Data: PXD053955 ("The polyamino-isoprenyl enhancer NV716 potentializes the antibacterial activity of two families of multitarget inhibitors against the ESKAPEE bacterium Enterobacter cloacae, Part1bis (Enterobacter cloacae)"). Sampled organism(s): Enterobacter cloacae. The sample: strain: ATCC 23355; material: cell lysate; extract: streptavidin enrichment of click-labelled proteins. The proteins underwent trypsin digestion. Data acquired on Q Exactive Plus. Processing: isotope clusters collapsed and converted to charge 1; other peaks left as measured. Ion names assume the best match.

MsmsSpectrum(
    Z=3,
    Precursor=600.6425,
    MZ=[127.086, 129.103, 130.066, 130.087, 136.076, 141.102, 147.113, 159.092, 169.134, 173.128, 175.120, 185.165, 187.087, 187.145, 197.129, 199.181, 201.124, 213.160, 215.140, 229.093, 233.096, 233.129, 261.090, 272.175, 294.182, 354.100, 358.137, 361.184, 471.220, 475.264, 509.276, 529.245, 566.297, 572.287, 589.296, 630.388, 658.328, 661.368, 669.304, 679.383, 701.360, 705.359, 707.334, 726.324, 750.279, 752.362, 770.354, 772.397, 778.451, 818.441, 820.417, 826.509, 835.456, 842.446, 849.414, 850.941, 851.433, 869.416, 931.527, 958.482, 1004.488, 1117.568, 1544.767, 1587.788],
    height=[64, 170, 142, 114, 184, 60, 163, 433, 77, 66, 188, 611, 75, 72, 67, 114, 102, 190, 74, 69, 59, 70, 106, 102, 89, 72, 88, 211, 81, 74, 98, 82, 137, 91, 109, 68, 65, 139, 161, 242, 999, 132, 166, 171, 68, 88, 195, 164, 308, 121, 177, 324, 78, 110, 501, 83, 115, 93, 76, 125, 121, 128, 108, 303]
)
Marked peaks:
ion	m/z
y1 +R	175.120
y4 +QTA	475.264
y6 +PE	701.360
y7 +A	772.397
y8 +W	958.482
y14	1587.788
y15^2 +I	850.941
b2 +VI	213.160
b6	658.328
b8 +LA	842.446
y13-H2O^2	705.359
a2	185.165
immonium W	159.092
y15^2 M+1	851.433
Suggested sequence: VIC[+57.0215]ADVLAWAPEQTAR
Chance of being right: 99%
Molecular formula: C79H126N22O24S | Precursor mass error: +1.1 ppm | Species: Enterobacter cloacae